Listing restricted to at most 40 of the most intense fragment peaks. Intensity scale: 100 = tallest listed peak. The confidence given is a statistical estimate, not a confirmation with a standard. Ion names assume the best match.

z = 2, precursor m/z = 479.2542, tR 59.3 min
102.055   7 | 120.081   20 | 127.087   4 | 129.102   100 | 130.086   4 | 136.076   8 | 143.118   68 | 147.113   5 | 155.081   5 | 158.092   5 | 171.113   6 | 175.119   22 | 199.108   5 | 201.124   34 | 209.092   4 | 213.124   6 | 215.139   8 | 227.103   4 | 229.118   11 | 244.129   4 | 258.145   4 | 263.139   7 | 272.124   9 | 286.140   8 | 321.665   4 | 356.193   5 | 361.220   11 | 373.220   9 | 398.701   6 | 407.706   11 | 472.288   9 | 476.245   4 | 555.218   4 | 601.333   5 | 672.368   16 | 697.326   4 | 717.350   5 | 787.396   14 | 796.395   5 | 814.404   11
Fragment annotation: 102.055 -> immonium E; 143.118 -> a1+; 158.092 -> y1-NH3+; 171.113 -> b1+; 175.119 -> y1+; 258.145 -> a2+; 286.140 -> b2+; 356.193 -> y3-NH3+; 373.220 -> y3+; 472.288 -> y4+; 601.333 -> y5+; 672.368 -> y6+; 787.396 -> y7+
Assignment: (+57.02)-LDAEVPTR
Estimated confidence: very likely, 85%
Next best: none
Modified residues: carbamidomethylation on the N-terminus; Formula: C40H68N12O15; Theoretical neutral mass: 956.4927 Da; Mass error: +1.2 ppm; Intensity explained: 37%; Cleavages seen: 6 of 7; Protein match: Plakophilin-1 (PKP1, Q13835); Taxon: Homo sapiens; Stretches of unproven order: P6-T7

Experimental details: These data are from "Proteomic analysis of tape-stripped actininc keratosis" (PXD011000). Biological source: Homo sapiens. Protease for the digest: trypsin. Tandem mass spectra were obtained on Q Exactive by means of HCD fragmentation.